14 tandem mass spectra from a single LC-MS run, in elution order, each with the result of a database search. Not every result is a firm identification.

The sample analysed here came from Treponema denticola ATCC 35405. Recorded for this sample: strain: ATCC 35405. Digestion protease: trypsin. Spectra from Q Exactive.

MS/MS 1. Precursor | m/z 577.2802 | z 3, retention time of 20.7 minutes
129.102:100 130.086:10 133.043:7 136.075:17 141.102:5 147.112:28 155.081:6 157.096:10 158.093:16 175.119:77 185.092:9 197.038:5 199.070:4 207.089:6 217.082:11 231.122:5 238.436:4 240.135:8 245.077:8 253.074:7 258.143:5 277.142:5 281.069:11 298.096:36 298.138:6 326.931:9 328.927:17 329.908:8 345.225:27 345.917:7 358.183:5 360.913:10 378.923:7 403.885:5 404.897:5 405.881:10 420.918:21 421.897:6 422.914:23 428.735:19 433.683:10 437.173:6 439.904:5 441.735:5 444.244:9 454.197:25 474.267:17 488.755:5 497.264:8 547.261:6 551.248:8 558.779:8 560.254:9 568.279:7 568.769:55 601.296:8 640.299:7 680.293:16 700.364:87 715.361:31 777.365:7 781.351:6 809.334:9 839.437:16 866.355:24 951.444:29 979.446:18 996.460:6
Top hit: not identified

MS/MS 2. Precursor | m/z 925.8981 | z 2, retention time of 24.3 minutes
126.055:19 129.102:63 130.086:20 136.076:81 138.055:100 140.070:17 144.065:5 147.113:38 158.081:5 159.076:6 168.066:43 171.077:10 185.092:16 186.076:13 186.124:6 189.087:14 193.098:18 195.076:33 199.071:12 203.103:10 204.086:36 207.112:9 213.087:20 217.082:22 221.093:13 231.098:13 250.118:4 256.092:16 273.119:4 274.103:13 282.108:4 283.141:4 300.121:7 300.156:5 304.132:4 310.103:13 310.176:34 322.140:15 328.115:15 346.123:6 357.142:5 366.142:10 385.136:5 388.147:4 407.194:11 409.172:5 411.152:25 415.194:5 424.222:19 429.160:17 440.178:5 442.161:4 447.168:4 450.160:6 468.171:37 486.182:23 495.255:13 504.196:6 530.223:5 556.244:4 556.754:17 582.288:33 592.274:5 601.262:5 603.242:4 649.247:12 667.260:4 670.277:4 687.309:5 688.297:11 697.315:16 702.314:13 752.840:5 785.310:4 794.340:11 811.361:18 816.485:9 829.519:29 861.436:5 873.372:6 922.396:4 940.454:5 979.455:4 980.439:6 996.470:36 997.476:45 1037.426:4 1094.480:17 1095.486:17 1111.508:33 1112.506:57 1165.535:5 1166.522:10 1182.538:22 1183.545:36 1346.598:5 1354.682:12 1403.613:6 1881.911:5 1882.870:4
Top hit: unknown

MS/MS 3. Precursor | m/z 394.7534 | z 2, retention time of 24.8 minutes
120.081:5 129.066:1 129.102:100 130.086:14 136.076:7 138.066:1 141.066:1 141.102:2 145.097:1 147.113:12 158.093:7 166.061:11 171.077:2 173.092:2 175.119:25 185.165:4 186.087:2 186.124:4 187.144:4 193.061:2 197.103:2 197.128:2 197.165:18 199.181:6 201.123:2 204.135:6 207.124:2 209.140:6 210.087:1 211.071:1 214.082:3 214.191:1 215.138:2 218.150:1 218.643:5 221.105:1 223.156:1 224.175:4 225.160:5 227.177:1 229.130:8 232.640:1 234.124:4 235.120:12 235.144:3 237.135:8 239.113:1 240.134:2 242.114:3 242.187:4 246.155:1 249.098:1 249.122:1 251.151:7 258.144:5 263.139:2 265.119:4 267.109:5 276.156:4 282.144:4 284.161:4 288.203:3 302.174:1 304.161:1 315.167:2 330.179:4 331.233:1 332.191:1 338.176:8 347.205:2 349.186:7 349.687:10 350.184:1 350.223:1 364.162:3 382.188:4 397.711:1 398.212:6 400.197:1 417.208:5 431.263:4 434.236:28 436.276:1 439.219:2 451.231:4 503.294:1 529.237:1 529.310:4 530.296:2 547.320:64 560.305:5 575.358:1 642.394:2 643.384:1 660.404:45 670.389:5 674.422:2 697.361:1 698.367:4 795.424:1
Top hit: KLISTAR - very high, 98%
Elemental formula: C34H65N11O10 | Mass error: +0.8 ppm | Source protein: Sigma factor regulatory protein, putative (TDE_1123, Q73NM9)
Assigned peaks:
y1-NH3 158.09
y1 175.12
a2 214.19
b2-H2O 224.18
b2-NH3 225.16
y2-NH3 229.13
b2 242.19
y2 246.16
IST-H2O internal 284.16
IST internal 302.17
y3-NH3 330.18
y3 347.21
y4-NH3 417.21
y4 434.24
y5-H2O 529.31
y5-NH3 530.30
y5 547.32
y6-H2O 642.39
y6-NH3 643.38
y6 660.40
Likely interfering peptide: NGTIPHEVQGK, 3+, precursor 393.88. Ions: y1 147.11, y2 204.14, y3 332.19, y4 431.26, y5 560.31, y6 697.36

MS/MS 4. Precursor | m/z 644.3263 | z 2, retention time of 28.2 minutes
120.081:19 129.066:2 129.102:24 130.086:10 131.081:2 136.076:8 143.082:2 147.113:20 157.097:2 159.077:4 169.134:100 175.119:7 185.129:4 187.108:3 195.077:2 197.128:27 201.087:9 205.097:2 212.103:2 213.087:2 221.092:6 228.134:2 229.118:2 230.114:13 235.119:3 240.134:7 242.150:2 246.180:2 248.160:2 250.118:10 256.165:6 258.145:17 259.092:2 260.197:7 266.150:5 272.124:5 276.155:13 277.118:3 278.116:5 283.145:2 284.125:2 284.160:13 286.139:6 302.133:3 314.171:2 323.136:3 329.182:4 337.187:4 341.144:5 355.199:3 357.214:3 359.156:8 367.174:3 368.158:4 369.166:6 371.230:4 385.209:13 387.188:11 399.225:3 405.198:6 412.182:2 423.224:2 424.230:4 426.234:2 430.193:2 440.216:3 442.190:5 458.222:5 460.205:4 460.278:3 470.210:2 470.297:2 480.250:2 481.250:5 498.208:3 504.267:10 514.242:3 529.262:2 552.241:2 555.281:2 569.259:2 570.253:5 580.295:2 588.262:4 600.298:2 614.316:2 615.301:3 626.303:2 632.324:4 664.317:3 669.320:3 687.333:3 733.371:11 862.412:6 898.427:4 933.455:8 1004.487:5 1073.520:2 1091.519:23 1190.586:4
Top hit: unknown

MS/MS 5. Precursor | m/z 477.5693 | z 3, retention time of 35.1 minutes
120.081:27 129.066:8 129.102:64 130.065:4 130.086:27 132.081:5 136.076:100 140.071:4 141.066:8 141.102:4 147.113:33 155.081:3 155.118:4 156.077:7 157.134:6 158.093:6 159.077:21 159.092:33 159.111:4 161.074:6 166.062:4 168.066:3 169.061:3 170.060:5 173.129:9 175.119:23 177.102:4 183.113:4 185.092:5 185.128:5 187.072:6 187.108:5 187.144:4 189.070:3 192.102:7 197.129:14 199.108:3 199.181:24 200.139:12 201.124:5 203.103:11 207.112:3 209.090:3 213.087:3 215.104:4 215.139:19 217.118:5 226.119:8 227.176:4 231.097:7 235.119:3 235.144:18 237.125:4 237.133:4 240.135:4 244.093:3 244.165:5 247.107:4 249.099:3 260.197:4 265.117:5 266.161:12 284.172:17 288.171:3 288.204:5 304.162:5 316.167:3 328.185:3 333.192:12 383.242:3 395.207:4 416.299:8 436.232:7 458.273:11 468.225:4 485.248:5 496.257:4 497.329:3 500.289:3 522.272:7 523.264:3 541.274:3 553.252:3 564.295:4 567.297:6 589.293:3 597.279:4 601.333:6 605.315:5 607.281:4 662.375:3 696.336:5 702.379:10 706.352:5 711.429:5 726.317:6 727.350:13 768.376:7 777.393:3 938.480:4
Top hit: VYTENKEAYWK - high, 95%
Elemental formula: C67H95N15O20 | Mass error: -1.2 ppm | Source protein: HNH nuclease domain-containing protein (TDE_0228, Q73R63)
Assigned peaks:
y1-H2O 129.10
y1-NH3 130.09
Y immonium 136.08
y1 147.11
W immonium 159.09
a2 235.14
y2-NH3 316.17
y2 333.19
b8 2+ 468.23
y3 496.26
y4 567.30
b5 607.28
y5 696.34
y7 938.48

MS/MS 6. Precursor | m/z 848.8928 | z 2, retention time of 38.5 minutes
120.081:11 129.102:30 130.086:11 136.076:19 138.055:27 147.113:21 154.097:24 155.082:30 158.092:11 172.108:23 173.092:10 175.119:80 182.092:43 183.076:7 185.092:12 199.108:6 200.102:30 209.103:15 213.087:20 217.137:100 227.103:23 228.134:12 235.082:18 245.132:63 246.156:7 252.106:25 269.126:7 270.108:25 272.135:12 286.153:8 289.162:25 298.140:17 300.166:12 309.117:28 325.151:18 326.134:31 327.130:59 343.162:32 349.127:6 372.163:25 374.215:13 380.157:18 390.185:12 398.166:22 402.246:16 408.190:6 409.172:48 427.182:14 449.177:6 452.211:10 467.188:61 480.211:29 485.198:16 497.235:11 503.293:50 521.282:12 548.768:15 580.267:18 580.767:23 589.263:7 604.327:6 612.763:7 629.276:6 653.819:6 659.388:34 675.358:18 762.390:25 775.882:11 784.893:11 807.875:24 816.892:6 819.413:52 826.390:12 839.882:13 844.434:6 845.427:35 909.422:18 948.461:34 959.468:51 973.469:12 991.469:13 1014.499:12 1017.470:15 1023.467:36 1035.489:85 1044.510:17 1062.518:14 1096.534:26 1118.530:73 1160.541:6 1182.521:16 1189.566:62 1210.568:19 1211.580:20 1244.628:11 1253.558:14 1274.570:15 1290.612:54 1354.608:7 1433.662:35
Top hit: unidentified

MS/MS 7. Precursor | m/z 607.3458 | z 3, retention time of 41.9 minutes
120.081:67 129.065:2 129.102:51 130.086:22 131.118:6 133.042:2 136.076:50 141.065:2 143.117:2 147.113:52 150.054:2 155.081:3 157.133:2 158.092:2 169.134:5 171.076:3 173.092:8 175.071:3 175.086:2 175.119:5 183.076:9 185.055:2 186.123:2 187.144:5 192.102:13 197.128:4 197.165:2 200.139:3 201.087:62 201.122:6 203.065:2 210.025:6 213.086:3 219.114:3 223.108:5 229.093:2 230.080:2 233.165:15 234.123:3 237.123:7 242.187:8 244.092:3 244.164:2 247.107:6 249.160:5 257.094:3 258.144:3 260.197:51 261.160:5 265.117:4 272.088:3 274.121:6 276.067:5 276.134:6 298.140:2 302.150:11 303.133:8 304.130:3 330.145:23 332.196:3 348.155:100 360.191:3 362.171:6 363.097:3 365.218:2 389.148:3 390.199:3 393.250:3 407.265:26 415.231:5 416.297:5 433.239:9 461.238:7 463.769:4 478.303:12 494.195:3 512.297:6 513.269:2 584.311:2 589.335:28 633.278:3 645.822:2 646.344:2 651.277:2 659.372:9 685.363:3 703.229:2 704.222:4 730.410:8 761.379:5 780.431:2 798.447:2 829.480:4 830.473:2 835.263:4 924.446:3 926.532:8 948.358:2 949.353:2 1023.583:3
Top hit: unassigned

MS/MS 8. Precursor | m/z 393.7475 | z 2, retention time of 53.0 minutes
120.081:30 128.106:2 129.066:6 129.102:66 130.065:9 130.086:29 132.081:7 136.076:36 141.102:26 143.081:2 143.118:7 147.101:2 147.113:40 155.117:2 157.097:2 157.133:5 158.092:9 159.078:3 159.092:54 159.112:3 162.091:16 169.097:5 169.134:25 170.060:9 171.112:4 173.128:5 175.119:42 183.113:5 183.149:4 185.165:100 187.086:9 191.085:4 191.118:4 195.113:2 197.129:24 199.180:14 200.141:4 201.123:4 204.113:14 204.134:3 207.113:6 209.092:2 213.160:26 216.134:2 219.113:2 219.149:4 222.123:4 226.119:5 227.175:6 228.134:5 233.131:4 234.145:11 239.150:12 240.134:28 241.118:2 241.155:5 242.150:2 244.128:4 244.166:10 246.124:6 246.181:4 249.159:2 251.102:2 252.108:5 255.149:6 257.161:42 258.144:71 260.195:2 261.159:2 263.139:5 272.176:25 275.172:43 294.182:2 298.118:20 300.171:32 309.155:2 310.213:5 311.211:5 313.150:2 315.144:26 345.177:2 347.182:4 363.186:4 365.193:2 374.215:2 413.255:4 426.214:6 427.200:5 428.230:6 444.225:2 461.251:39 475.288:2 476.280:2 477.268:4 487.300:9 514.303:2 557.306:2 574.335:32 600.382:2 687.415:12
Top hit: none found

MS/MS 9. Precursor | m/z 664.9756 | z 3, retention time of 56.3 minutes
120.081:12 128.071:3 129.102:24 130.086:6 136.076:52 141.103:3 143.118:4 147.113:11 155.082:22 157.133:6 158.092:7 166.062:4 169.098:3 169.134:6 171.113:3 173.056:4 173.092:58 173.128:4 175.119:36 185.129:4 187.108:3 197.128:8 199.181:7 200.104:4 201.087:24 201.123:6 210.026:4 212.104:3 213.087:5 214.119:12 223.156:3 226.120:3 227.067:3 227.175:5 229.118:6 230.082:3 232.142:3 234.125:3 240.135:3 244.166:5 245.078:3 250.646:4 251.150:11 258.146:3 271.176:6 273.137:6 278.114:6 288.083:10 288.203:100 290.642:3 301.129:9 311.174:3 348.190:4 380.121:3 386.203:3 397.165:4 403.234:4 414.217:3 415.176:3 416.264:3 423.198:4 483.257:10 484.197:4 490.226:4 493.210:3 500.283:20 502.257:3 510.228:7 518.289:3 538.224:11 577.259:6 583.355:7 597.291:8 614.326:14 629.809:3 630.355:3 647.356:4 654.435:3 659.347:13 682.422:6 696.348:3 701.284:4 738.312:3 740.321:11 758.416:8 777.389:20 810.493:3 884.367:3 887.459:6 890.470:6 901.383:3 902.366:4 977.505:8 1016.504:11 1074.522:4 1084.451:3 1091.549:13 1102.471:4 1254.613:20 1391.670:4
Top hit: none found

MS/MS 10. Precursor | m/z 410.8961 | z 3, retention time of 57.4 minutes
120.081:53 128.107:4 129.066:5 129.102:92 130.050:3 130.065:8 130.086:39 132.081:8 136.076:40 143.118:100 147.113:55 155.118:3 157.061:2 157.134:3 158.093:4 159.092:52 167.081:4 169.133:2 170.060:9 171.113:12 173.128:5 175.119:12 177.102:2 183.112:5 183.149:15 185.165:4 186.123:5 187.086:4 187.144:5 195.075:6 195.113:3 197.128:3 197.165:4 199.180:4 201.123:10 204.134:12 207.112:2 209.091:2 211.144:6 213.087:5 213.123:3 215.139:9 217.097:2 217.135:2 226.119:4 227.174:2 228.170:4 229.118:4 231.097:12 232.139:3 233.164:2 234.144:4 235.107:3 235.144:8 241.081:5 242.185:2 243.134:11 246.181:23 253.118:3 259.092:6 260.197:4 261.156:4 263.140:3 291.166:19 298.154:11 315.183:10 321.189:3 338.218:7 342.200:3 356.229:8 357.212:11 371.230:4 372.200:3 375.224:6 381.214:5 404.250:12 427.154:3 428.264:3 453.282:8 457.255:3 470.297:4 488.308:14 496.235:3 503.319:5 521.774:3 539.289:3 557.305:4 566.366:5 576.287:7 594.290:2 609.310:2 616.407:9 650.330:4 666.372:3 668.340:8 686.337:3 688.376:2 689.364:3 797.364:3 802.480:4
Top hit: GLEEWKIEVK - very high, 98%
Elemental formula: C57H91N13O17 | Mass error: +0.7 ppm | Source protein: OmpA family protein (TDE_2028, Q73L37)
Assigned peaks:
y1-H2O 129.10
y1-NH3 130.09
a2 143.12
y1 147.11
W immonium 159.09
b2 171.11
y2-H2O 228.17
y2 246.18
IEV internal 342.20
y3-H2O 357.21
KIE internal 371.23
y3 375.22
WKI internal 428.26
y4-H2O 470.30
y4 488.31
EWKI internal 557.31
y5 616.41
y6 802.48

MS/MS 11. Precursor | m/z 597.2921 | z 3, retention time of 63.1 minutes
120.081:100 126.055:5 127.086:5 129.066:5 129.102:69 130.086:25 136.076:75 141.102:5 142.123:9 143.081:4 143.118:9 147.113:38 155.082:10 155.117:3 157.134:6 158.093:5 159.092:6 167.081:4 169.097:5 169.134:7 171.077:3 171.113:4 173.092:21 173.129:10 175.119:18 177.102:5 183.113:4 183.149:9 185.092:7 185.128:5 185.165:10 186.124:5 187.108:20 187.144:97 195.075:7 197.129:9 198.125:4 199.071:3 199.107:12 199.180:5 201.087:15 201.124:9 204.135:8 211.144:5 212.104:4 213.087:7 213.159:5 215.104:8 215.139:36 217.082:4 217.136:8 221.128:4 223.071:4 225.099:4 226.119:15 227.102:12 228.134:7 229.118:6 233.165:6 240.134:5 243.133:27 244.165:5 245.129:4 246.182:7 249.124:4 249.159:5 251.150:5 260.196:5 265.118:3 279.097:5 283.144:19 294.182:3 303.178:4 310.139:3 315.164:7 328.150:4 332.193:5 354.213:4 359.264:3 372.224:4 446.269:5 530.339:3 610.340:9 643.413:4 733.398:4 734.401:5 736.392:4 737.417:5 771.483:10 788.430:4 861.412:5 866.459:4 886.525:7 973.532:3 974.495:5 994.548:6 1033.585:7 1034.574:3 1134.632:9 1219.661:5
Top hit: FYDVEYDGNKLLEGK - low, 40%; alternatively something unlisted - low, 60%
Assigned peaks:
F immonium 120.08
y1-H2O 129.10
y1-NH3 130.09
Y immonium 136.08
y1 147.11
y2-H2O 186.12
y2-NH3 187.11
y2 204.14
a2 283.14
y3-H2O 315.16
y4 446.27
y9 973.53

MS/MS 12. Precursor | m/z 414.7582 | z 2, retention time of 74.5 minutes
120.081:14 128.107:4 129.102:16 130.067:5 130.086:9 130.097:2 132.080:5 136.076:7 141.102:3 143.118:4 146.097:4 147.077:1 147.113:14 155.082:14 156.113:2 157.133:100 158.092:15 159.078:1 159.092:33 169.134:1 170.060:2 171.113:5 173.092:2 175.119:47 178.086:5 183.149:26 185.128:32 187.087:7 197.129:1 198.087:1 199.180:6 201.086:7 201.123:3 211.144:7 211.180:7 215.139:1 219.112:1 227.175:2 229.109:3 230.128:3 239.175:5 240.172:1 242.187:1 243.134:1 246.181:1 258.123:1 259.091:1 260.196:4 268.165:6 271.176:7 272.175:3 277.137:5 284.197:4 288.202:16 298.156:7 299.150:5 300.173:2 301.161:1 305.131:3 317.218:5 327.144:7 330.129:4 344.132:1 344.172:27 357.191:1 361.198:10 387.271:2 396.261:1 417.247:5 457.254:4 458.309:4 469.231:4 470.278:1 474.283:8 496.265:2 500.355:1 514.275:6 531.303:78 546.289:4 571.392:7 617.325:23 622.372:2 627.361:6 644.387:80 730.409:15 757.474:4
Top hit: ALLGLWR - very high, 98%
Elemental formula: C40H65N11O8 | Mass error: +0.1 ppm | Source protein: Multidrug-efflux transporter (TDE_0621, Q73Q23)
Assigned peaks:
LG-CO internal 143.12
a2 157.13
y1-NH3 158.09
W immonium 159.09
LG internal 171.11
y1 175.12
b2 185.13
LL-CO internal 199.18
LL internal 227.18
LW-CO internal 272.18
LLG internal 284.20
LW internal 300.17
y2-NH3 344.17
GLW internal 357.19
y2 361.20
y3-NH3 457.25
LGLW internal 470.28
y3 474.28
y4-NH3 514.28
y4 531.30
y5-NH3 627.36
y5 644.39
y6 757.47

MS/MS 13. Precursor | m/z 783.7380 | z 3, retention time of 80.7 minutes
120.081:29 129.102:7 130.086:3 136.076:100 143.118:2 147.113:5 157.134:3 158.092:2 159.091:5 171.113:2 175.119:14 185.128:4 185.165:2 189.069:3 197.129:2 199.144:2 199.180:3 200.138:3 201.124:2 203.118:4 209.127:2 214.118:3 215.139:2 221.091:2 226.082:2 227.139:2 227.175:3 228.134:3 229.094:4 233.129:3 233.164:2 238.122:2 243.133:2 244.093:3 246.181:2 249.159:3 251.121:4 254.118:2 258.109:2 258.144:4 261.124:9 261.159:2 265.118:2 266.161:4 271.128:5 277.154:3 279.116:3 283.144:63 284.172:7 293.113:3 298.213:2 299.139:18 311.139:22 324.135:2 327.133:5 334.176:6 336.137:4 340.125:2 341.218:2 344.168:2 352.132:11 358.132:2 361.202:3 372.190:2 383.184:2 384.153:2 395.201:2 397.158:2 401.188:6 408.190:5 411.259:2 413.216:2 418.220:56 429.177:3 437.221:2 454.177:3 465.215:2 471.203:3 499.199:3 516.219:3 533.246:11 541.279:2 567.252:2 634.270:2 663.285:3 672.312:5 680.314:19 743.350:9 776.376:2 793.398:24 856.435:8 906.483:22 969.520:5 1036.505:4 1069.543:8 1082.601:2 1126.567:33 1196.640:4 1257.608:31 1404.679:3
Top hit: YYENNISGLVNLLLAMQEHK - very high, 99%
Elemental formula: C105H165N27O32S | Mass error: +3.7 ppm | Source protein: UDP-glucose 4-epimerase (galE, Q73LV9)
Assigned peaks:
y1-H2O 129.10
y1-NH3 130.09
Y immonium 136.08
y1 147.11
ISG internal 258.14
y2-H2O 266.16
y2 284.17
LLA internal 298.21
a2 299.14
b2 327.13
ENN-H2O internal 340.13
NLL internal 341.22
ENN internal 358.13
NISG internal 372.19
y3-H2O 395.20
y3 413.22
y4 541.28
y5 672.31
y6 743.35
y7 856.44
y8 969.52
y9 1082.60
y10 1196.64
Likely interfering peptide: YFMGYLLFDGWR, 2+, precursor 784.37. Ions: y1 175.12, b2 311.14, y3 418.22, b4 499.20, y4 533.25, y5 680.31, y6 793.40, y7 906.48, y8 1069.54, y9 1126.57, y10 1257.61, y11 1404.68

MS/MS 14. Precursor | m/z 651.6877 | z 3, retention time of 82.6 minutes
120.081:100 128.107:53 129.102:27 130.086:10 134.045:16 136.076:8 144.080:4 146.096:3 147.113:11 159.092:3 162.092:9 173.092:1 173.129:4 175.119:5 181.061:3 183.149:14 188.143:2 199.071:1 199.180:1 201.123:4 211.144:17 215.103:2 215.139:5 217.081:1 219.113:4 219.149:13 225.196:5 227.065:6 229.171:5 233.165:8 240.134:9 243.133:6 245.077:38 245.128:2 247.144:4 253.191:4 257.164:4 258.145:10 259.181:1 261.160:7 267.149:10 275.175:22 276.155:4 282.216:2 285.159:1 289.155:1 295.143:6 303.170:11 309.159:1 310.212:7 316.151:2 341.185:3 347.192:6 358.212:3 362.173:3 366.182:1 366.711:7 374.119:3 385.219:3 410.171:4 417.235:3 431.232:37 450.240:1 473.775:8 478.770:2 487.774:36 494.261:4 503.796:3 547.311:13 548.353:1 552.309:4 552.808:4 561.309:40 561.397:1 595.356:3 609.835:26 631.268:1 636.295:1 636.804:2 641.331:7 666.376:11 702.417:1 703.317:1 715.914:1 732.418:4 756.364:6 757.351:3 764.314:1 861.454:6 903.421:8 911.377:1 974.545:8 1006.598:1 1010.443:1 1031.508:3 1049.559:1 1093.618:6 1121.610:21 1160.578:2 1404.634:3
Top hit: no confident match